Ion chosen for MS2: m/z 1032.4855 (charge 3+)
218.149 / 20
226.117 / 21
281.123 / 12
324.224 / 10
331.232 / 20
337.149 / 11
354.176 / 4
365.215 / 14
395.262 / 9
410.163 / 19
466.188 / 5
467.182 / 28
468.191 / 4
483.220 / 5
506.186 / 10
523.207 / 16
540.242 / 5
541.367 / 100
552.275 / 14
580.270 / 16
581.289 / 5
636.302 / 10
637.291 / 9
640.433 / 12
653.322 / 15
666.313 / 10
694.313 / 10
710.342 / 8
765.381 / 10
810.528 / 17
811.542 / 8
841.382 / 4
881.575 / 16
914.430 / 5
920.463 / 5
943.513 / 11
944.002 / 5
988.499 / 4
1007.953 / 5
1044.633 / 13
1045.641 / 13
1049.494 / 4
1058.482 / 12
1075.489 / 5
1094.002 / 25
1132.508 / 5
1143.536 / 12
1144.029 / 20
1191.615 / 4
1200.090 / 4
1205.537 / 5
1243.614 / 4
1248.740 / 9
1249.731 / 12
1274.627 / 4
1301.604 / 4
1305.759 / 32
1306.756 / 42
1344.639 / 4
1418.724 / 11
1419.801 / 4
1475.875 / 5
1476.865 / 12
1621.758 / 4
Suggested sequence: FGFGSNSLVATSFC[Carbamidomethyl]SDEVNRPLETDFAK (strong)
Molecular formula: C136H203N35O46S | Calculated monoisotopic mass: 3094.4342 Da | Precursor error: +0.1 ppm | Explained intensity: 19% | Bonds covered: 12 of 27 | Protein: Limiting CO2-inducible protein B/C beta carbonyic anhydrase domain-containing protein (pt43233, A0A173LZ50) | Protein positions: 294-321 | Protein's organism: Phaeodactylum tricornutum | Observed mass: 3094.435 Da | Residues the ladder does not order: F1-N6, S12-D16, E17-R20, P21-L22, T24-D25, A27-K28
Assigned peaks:
218.149 → y2+
365.215 → y3+
581.289 → y5+
710.342 → y6+
920.463 → y8+
1007.953 → y17++
1049.494 → y18-H2O++
1058.482 → y18++
1094.002 → y19++
1143.536 → y20++
1144.029 → y20++ 13C
1200.090 → y21++
1243.614 → y22++
1418.724 → y12+

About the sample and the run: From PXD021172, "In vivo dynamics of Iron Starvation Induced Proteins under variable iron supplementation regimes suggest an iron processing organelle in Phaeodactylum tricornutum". The sample was sourced from Phaeodactylum tricornutum. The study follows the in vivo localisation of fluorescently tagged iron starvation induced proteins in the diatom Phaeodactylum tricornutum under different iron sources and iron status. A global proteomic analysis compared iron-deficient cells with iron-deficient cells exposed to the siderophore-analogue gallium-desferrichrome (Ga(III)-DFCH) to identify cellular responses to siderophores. The sample: material: cells. Digest: trypsin. Measured on Q Exactive Plus.